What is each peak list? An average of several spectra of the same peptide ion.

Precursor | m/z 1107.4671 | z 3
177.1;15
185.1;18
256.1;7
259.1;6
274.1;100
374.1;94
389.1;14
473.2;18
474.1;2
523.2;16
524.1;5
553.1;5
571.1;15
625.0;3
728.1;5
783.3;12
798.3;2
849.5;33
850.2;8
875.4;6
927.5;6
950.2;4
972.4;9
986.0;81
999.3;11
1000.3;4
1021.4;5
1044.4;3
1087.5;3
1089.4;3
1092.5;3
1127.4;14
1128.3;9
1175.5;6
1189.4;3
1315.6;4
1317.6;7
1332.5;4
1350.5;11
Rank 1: SNGESTTSEGAAEEPPAEQMETDKPEGATDPSA (high, 90%)
Modifications: none | Monoisotopic mass: 3319.3794 Da | Bonds covered: 11 of 32 | Residues whose order the peaks leave open: S1-G3, E4-G10, P15-M20, E21-T22, K24-T29, S32-A33
Fragment assignments: 177.1 = y2, 185.1 = b2-NH3, 256.1 = y3-H2O, 259.1 = b3, 274.1 = y3, 389.1 = y4, 875.4 = b9-H2O, 950.2 = b10, 972.4 = y10, 986.0 = y19++, 1021.4 = b11, 1087.5 = y11, 1092.5 = b12, 1317.6 = y13, 1332.5 = b14-H2O, 1350.5 = b14

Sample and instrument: The sample originates from Zea mays. Fragmentation type: HCD. Fragment m/z values are accurate only to about 0.5.